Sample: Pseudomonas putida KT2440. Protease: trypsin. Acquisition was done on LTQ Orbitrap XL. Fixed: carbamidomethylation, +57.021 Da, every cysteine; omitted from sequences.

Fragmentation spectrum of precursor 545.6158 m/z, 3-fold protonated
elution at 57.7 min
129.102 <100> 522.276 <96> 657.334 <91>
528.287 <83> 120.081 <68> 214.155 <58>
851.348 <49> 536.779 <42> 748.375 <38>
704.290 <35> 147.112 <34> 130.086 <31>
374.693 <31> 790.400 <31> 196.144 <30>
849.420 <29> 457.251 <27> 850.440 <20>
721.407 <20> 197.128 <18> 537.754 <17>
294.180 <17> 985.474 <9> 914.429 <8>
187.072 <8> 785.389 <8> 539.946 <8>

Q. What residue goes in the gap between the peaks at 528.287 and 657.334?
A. The residue matching the gap of 129.047 is glutamate (E), residue mass 129.043.

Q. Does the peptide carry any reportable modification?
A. No, nothing to report.

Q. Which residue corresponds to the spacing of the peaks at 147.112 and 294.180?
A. Observed difference: 147.068. Matching residue: phenylalanine (F). Residue mass: 147.068.

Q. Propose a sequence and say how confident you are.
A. SRVNAEQEAKPMFK
Match confidence: confident
Other contenders: n/a

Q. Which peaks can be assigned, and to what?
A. {"147.112": "y1", "294.180": "y2", "522.276": "y4", "721.407": "y6", "850.440": "y7", "457.251": "b4", "528.287": "b5", "657.334": "b6", "785.389": "b7", "914.429": "b8", "985.474": "b9", "129.102": "y1-H2O", "130.086": "y1-NH3", "539.946": "p-NH3³⁺", "120.081": "imm F"}

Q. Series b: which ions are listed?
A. b4, b5, b6, b7, b8 and b9.

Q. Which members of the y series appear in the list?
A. y1, y2, y4, y6 and y7.